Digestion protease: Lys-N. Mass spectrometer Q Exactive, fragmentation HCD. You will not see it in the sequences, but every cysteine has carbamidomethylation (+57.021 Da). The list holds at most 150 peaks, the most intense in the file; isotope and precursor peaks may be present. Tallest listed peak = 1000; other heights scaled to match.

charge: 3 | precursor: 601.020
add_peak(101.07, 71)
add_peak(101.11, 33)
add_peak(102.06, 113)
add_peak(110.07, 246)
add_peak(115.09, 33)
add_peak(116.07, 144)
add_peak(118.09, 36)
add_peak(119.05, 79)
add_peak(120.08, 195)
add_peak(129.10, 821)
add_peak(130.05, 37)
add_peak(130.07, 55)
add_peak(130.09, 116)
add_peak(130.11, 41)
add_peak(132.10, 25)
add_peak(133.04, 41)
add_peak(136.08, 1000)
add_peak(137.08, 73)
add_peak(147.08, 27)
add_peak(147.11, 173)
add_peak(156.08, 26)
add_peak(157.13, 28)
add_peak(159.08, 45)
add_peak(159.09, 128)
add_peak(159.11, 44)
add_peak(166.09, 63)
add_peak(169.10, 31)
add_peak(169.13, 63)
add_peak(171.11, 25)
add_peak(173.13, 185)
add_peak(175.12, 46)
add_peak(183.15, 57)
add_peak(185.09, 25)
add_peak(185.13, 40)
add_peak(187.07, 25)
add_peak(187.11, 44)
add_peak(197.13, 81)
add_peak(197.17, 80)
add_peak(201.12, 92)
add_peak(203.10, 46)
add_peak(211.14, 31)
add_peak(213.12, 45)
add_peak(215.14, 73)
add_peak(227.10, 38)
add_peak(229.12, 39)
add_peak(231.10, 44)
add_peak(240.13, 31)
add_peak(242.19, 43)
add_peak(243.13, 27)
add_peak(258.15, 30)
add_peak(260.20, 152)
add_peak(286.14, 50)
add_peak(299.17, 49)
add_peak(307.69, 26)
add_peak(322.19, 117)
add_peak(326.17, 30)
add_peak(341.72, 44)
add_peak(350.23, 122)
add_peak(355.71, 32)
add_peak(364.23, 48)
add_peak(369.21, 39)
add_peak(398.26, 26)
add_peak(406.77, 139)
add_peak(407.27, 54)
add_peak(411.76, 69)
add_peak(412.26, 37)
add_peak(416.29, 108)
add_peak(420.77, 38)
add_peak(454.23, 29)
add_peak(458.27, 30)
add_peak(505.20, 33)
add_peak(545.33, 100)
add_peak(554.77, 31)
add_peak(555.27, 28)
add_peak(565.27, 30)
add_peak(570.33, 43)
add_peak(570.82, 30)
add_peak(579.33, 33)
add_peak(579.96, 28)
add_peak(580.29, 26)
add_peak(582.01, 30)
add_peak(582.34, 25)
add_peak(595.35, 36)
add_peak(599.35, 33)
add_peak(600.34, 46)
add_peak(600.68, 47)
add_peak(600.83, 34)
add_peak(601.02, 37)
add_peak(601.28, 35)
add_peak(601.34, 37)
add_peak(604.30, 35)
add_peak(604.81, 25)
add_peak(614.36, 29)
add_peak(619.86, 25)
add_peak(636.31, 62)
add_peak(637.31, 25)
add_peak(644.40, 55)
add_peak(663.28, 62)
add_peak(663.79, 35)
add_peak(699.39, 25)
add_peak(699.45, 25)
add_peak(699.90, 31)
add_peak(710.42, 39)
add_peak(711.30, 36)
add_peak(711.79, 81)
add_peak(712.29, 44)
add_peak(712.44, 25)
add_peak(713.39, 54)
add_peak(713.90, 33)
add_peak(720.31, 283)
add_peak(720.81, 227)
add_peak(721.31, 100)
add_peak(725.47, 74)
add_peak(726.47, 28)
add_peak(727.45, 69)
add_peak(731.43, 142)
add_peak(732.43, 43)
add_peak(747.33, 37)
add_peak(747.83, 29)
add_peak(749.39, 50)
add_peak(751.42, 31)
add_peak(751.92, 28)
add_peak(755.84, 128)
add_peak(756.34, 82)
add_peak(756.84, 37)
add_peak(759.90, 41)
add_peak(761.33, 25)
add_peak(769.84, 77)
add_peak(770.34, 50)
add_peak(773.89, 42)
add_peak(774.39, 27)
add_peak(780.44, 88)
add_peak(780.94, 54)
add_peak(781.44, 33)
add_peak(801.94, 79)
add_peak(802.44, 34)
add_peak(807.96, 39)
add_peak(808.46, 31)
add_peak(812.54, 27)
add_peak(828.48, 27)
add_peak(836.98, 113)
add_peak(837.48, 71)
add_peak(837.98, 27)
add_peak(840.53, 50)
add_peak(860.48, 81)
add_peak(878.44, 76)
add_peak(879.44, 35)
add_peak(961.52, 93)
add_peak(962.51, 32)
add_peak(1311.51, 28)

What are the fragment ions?
| m/z | ion |
|---|---|
| 101.11 | a1 |
| 102.06 | immonium E |
| 129.10 | y1-18 |
| 130.09 | y1-17 |
| 147.11 | y1 |
| 242.19 | b2 |
| 260.20 | y2 |
| 286.14 | VEG internal |
| 299.17 | b5-17^2 |
| 307.69 | b5^2 |
| 355.71 | b6-17^2 |
| 364.23 | b6^2 |
| 411.76 | b7-18^2 |
| 412.26 | b7-18^2 iso1 |
| 416.29 | y4 |
| 420.77 | b7^2 |
| 545.33 | y5 |
| 570.33 | b10-18^2 |
| 570.82 | b10-17^2 |
| 579.33 | b10^2 |
| 595.35 | precursor-17^3 |
| 601.02 | precursor^3 |
| 614.36 | b5 |
| 619.86 | b11-18^2 |
| 644.40 | y6 |
| 699.45 | a6 |
| 710.42 | b6-17 |
| 727.45 | b6 |
| 731.43 | y7 |
| 732.43 | y7 iso1 |
| 780.44 | y14^2 |
| 780.94 | y14^2 iso1 |
| 781.44 | y14^2 iso2 |
| 812.54 | a7 |
| 836.98 | y15^2 |
| 837.48 | y15^2 iso1 |
| 837.98 | y15^2 iso2 |
| 840.53 | b7 |
| 860.48 | y8 |
| 961.52 | y9 |

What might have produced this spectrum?
KLSREILTESVEGVLK
Certainty: confident, 99%
Alternatives: n/a

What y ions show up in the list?
y1, y2, y4, y5, y6, y7, y8, y9, y14 and y15.

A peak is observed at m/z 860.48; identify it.
The ion y8 accounts for m/z 860.48: the last 8 residues (ESVEGVLK), charge 1+.